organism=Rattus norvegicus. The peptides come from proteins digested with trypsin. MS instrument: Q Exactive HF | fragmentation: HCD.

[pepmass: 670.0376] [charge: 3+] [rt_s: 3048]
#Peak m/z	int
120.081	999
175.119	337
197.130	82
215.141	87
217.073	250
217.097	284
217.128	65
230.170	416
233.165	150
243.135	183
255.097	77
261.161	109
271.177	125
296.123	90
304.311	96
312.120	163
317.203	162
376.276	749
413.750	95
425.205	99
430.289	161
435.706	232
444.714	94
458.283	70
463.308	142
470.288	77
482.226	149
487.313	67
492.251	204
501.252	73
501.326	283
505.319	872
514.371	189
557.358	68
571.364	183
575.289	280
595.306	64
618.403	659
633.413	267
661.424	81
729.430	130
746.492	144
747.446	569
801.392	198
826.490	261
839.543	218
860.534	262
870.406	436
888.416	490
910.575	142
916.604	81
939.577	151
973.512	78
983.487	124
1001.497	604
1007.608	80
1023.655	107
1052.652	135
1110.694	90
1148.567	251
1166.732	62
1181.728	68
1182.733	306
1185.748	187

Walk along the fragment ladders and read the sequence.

Precursor (3+) at m/z 670.0376: neutral mass 2007.091 Da.

We read the y series from the C-terminus, starting from water plus a proton (19.018):
y1 376.276: +357.258 = K(+229.16)
y2 505.319: +129.043 = E
y3 618.403: +113.084 = L/I
y4 747.446: +129.043 = E
y5 860.534: +113.088 = L/I
y6 1007.608: +147.074 = F
From the final y ion to the full peptide (MH+): 1000.49 = a gap (residues unknown)

The b-ion series, read from the N-terminus, with a start of 1.007 (one proton):
b? 575.289: +574.282 = a gap (residues unknown)
b? 801.392: +226.103 = perhaps E + P (order unknown)
b? 888.416: +87.024 = S
b? 1001.497: +113.081 = L/I
b? 1148.567: +147.070 = F

That gives [574.282 Da][226.103 Da]SLFLELEK(tmt); these steps do not settle the rest. Each L may be isoleucine.

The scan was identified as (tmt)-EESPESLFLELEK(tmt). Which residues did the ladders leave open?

(tmt)-EES weighs 574.280, for the gap of 574.282.
PE weighs 226.095, for the gap of 226.103.
Peptide mass: 2007.082 Da (calculated).

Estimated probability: 0.99
Matched peaks:
- 120.081: F immonium
- 215.141: internal LE-CO
- 230.170: whole tag
- 233.165: internal LF-CO
- 243.135: internal LE
- 261.161: internal LF
- 376.276: y1+
- 487.313: y2-H2O+
- 505.319: y2+
- 575.289: b3+
- 618.403: y3+
- 729.430: y4-H2O+
- 747.446: y4+
- 801.392: b5+
- 860.534: y5+
- 870.406: b6-H2O+
- 888.416: b6+
- 983.487: b7-H2O+
- 1001.497: b7+
- 1007.608: y6+
- 1148.567: b8+
Likely also present: (tmt)-SLAPVELLLR, charge 2, m/z 670.43; its peaks: y1+ 175.119, b2+ 430.289, b3+ 501.326, y4+ 514.371, b6+ 826.490, y8+ 910.575, b7+ 939.577, y9+ 1023.655, b8+ 1052.652